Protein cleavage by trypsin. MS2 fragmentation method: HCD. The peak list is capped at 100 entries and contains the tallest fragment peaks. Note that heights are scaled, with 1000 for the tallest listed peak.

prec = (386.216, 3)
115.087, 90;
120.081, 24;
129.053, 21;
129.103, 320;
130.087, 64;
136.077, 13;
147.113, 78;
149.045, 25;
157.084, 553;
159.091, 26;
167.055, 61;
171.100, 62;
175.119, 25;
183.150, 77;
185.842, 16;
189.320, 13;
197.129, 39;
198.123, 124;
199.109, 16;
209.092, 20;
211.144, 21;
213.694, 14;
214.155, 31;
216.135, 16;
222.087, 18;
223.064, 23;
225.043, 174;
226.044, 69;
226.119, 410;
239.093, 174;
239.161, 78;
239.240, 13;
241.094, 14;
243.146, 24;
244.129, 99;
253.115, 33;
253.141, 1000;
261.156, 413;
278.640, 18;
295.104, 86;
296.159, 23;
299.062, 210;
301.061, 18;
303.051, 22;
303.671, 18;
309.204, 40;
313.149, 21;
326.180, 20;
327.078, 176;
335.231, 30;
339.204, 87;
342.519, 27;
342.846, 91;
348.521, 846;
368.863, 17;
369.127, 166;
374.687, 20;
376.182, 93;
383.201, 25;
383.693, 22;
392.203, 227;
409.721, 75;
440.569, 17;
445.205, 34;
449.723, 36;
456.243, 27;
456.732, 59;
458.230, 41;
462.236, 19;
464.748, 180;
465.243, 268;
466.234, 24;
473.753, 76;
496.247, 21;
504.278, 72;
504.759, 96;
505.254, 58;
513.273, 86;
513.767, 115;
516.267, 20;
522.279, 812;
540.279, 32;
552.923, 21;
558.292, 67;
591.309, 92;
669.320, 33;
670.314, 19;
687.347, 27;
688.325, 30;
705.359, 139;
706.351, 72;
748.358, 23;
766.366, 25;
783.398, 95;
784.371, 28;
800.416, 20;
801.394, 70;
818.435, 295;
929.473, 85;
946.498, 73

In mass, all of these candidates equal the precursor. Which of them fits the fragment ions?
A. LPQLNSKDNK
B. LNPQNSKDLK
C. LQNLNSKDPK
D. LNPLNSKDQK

A; LPQLNSKDNK.

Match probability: 99%
Fragment annotation:
147.113 y1
261.156 y2
376.182 y3
504.278 y4
591.309 y5
296.159 y5 2+
705.359 y6
818.435 y7
409.721 y7 2+
946.498 y8
473.753 y8 2+
522.279 y9 2+
348.521 y9 3+
211.144 b2
339.204 b3
129.103 y1-H2O
130.087 y1-NH3
243.146 y2-H2O
244.129 y2-NH3
687.347 y6-H2O
688.325 y6-NH3
929.473 y8-NH3
464.748 y8-H2O 2+
465.243 y8-NH3 2+
513.273 y9-H2O 2+
513.767 y9-NH3 2+
183.150 a2
445.205 int. NSKD
540.279 int. PQLNS